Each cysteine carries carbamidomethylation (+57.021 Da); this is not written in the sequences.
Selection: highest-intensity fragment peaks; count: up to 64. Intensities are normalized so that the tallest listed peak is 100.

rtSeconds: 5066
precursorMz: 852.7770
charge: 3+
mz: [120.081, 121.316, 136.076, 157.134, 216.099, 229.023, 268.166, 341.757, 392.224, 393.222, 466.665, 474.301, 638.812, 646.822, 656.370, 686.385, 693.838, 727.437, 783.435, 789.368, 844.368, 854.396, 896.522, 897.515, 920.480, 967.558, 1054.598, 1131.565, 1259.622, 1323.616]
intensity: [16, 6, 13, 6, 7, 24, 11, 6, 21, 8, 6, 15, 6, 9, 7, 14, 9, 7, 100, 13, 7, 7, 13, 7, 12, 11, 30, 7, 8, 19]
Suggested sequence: FSLYQHQGGLGSQVSALPPN[+0.9840]SLVR (highly likely)
Mods: deamidation on N20 | Elemental formula: C114H178N32O35 | Calculated mass: 2555.3132 Da | Matched intensity: 60% | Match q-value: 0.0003 | Neutral mass: 2555.309 Da | Residues the ladder does not order: F1-L10, G11-V14, P19-N20, S21-R24
Peak assignments: {"F immonium": 120.081, "Y immonium": 136.076, "internal SQ": 216.099, "y(7)²⁺": 392.224, "y(4)": 474.301, "y(6)": 686.385, "b(13)-NH3²⁺": 693.838, "y(7)": 783.435, "y(8)": 896.522, "y(9)": 967.558, "y(10)": 1054.598, "b(10)": 1131.565}

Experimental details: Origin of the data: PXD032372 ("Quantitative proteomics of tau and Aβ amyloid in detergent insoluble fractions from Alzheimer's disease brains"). This sample is of Homo sapiens origin. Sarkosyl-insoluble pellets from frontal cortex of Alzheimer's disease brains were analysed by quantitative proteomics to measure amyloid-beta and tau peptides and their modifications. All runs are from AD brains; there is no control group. Experimental condition: material: frontal cortex; clinical group: Alzheimer's disease. Proteolytic enzyme: trypsin. MS/MS on Orbitrap Eclipse, fragmentation by HCD.